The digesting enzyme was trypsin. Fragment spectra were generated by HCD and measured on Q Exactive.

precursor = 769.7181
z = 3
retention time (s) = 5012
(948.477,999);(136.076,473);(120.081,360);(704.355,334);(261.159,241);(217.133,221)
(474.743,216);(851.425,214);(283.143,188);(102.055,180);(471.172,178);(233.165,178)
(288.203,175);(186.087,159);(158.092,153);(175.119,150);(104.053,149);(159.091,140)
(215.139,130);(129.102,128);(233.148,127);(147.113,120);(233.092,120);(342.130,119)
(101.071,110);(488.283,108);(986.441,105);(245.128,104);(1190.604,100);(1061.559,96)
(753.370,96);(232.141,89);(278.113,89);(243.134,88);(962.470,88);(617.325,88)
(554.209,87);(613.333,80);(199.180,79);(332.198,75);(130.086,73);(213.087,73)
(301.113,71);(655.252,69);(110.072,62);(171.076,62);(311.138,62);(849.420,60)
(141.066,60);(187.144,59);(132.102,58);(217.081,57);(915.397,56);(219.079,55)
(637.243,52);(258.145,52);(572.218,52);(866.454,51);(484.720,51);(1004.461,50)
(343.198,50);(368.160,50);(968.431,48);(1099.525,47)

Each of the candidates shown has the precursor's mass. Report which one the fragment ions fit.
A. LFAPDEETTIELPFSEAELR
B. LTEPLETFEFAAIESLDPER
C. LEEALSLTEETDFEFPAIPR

Answer: A
b and y ions with a match: 13 for A, 2 for B and 2 for C.

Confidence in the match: very strong, 99%
Peak labels:
- 102.055: E immonium
- 120.081: F immonium
- 158.092: y1-NH3
- 175.119: y1
- 187.144: TI-CO internal
- 213.087: PD internal
- 215.139: TI internal
- 217.081: SE internal
- 217.133: PF-CO internal
- 233.165: a2
- 243.134: IE internal
- 245.128: PF internal
- 261.159: b2
- 288.203: y2
- 332.198: b3
- 342.130: PDE internal
- 471.172: PDEE internal
- 474.743: y8++
- 488.283: y4
- 572.218: PDEET internal
- 617.325: y5
- 704.355: y6
- 851.425: y7
- 948.477: y8
- 986.441: b9-H2O
- 1004.461: b9
- 1061.559: y9
- 1099.525: b10-H2O
- 1190.604: y10